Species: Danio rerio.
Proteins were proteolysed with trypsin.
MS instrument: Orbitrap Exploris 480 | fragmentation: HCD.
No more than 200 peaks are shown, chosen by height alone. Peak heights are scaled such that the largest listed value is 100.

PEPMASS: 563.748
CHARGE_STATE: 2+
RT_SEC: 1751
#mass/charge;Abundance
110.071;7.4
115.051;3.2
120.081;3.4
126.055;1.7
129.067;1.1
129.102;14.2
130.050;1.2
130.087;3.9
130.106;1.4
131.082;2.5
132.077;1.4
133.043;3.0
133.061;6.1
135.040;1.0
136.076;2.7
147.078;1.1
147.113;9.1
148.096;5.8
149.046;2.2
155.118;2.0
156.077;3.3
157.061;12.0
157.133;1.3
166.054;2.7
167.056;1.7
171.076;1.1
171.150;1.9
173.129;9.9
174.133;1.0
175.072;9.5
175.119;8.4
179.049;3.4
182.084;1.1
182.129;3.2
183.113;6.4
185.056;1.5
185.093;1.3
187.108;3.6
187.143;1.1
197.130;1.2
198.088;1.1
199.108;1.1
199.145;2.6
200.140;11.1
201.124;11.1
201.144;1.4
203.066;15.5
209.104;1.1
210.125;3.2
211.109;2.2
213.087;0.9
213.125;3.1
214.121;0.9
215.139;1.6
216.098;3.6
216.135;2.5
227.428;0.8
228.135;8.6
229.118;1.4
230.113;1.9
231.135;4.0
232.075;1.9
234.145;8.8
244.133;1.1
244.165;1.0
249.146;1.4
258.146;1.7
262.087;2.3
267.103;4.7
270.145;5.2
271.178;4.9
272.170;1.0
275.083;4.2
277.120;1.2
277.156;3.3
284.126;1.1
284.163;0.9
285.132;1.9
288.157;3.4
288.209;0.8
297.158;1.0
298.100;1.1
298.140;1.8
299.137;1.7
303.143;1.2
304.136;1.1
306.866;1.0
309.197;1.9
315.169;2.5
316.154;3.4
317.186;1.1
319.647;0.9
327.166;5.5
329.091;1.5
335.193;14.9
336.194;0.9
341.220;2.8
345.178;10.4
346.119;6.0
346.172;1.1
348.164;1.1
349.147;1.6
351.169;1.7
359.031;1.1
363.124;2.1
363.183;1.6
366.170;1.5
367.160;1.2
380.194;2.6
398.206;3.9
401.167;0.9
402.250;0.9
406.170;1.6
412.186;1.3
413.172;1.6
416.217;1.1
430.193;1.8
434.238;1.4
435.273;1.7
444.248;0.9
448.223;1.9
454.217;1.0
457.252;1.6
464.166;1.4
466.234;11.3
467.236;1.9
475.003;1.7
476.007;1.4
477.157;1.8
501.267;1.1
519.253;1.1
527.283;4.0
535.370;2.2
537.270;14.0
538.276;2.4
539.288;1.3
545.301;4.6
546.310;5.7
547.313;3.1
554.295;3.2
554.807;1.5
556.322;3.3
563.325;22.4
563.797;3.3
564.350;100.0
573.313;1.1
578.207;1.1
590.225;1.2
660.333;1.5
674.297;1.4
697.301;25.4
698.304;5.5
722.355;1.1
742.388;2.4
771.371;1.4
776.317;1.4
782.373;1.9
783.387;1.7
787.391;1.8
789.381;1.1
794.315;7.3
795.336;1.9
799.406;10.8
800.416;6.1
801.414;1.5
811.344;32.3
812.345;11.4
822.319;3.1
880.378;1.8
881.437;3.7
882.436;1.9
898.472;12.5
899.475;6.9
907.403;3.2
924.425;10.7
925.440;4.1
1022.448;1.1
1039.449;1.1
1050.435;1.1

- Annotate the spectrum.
  129.102 is y1-H2O+, 130.087 is y1-NH3+, 130.106 is y1-H2O+ 13C, 133.043 is Imm-C(cam), 147.113 is y1+, 175.072 is a2+, 185.056 is b2-H2O+, 203.066 is b2+, 216.135 is y2-H2O+, 234.145 is y2+, 288.157 is a3+, 298.140 is b3-H2O+, 316.154 is b3+, 317.186 is y3-H2O+, 335.193 is y3+, 336.194 is y3+ 13C, 346.119 is internal NC(+57.02)A, 412.186 is b4-H2O+, 430.193 is b4+, 448.223 is y4-H2O+, 464.166 is internal C(+57.02)AMT, 466.234 is y4+, 467.236 is y4+ 13C, 477.157 is internal NC(+57.02)AM, 537.270 is y5+, 538.276 is y5+ 13C, 590.225 is b5+, 697.301 is y6+, 698.304 is y6+ 13C, 794.315 is y7-NH3+, 811.344 is y7+, 812.345 is y7+ 13C, 907.403 is y8-NH3+, 924.425 is y8+, 1039.449 is y9+

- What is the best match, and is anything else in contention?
  SDLNC(+57.02)AMTSK (prob. 99%)

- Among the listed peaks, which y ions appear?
  y1, y2, y3, y4, y5, y6, y7, y8 and y9.

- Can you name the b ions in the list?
  b2, b3, b4 and b5.

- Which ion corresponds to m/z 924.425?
  The signal at m/z 924.425 corresponds to y8+, namely the last 8 residues (LNCAMTSK), charge 1+.